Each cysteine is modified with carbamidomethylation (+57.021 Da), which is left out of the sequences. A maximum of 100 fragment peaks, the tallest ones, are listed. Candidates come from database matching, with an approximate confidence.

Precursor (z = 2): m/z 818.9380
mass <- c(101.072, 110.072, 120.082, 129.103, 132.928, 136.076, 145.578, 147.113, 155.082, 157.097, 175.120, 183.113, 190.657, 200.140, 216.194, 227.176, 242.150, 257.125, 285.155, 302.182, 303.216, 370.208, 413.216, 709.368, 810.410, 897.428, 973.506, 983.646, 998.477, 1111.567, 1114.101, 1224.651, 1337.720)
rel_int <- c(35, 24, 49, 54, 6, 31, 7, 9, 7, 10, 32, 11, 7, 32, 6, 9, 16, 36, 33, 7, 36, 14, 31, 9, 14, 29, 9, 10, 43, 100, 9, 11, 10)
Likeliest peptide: (carb)-IQQILTSTGFSDKR
Certainty: 80%
Alternatives: another sequence or form [20%]
Neutral mass: 1635.861 Da
Peaks accounted for: imm. Q = 101.07 | imm. F = 120.08 | a1 = 129.10 | b1 = 157.10 | y1 = 175.12 | int IL = 227.18 | int QI = 242.15 | int QQ = 257.13 | b2 = 285.16 | y2 = 303.22 | int QQI = 370.21 | b3 = 413.22 | y6 = 709.37 | y7 = 810.41 | y8 = 897.43 | y9 = 998.48 | y10 = 1111.57 | y11 = 1224.65

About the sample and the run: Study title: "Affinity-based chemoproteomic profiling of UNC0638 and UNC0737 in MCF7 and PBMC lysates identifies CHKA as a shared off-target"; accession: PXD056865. The biological source of the sample is Homo sapiens. The sample: strain: MCF7; material: whole cell lysate; extract: affinity pull-down on immobilised UNC0965 (biotinylated UNC0638). Proteins were subjected to digestion with trypsin. Note that the instrument was Q Exactive. Where isotope peaks gave a fragment's charge, it was converted to its singly charged m/z.